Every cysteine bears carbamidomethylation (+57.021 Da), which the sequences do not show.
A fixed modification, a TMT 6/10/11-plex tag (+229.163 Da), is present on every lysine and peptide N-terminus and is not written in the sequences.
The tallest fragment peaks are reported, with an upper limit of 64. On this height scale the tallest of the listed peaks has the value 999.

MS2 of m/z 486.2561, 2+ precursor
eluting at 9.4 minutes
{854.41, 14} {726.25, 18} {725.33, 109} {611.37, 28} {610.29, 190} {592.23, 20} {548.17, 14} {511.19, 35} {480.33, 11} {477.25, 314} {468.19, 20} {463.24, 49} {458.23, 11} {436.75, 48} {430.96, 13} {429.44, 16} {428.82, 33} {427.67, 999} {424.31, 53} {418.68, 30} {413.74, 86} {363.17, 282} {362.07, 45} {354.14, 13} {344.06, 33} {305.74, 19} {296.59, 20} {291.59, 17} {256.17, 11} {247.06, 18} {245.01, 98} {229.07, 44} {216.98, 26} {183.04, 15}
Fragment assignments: y2 +EV (247.06); y3 +D (362.07); b2 +GH (424.31); b3 +S (511.19); b4 +V (610.29); b5 +D (725.33); b5++ (363.17); b6 +E (854.41); b6++ (427.67); y2-H2O (229.07); y3-H2O (344.06); b6-H2O++ (418.68); precursor-H2O++ (477.25); b4 isotope (611.37); b5 isotope (726.25)
Proposed peptide: GHSVDEV - 95%
Modified residues: only the fixed ones; Molecular formula: C38[13C]4H67N10[15N]O15; Monoisotopic mass: 970.4923 Da; Mass error: +5.5 ppm; Share of listed intensity explained: 80%; Bond coverage: 5 of 6; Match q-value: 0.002; Neutral mass: 970.498 Da; Order not shown by the fragments: G1-H2

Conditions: Sample from Escherichia coli. Recorded for this sample: strain: DH5-alpha; material: cell lysate digest; medium: LB broth. Proteins were digested with trypsin. Instrument: Orbitrap Fusion (fragmentation by CID). Fragment m/z values are accurate only to about 0.5.